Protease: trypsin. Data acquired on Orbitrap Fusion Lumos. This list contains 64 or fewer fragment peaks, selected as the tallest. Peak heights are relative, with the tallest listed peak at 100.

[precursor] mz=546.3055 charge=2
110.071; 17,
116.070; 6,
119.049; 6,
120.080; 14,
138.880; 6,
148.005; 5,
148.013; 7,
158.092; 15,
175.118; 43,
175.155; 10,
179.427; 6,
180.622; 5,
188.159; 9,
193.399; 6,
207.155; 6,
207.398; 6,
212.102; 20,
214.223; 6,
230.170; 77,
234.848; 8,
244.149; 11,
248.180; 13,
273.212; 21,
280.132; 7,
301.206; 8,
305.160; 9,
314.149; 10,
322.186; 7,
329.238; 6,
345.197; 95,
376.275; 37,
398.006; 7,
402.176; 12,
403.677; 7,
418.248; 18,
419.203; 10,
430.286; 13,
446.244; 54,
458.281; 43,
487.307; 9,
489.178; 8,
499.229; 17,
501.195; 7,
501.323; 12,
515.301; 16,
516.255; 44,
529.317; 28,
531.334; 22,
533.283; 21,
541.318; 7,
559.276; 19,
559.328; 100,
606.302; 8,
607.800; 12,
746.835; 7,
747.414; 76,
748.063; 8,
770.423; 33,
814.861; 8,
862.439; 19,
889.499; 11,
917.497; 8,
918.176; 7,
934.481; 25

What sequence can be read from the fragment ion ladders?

Precursor m/z 546.3055 at 2+ works out to 1090.596 Da neutral mass.

For the y series, read from the C-terminus and start from water plus a proton (19.018):
y1 175.118: +156.100 = R
y2 322.186: +147.068 = F
y4 533.283: +211.097 = a gap that could be N + P
y6 747.414: +214.131 = a gap that could be L/I + T
MH+ - last y ion: 344.19 = D with the terminal +229.16

b ions read from the N-terminal end; the starting point is a proton (1.007):
b1 345.197: +344.190 = D with the terminal +229.16
b2 446.244: +101.047 = T
b3 559.328: +113.084 = L/I
b5 770.423: +211.095 = a gap that could be N + P
b6 917.497: +147.074 = F
Last b -> MH+ - H2O (whole peptide): 156.10 = R

These singly charged ions give only part of the sequence: [TMT6plex]-DTL(211.095 Da)FR. I and L are not distinguished.

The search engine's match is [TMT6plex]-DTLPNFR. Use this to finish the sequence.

Gap 211.095 -> PN (211.096)
Peptide mass: 1090.597 Da (calculated).

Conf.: high
Peak identities:
m/z 175.118: y1
m/z 322.186: y2
m/z 533.283: y4
m/z 747.414: y6
m/z 345.197: b1
m/z 446.244: b2
m/z 559.328: b3
m/z 770.423: b5
m/z 917.497: b6
m/z 158.092: y1-NH3
m/z 305.160: y2-NH3
m/z 419.203: y3-NH3
m/z 516.255: y4-NH3
m/z 541.318: b3-H2O
m/z 418.248: a2
m/z 531.334: a3
m/z 889.499: a6
m/z 212.102: int PN
m/z 120.080: immonium F
m/z 230.170: intact tag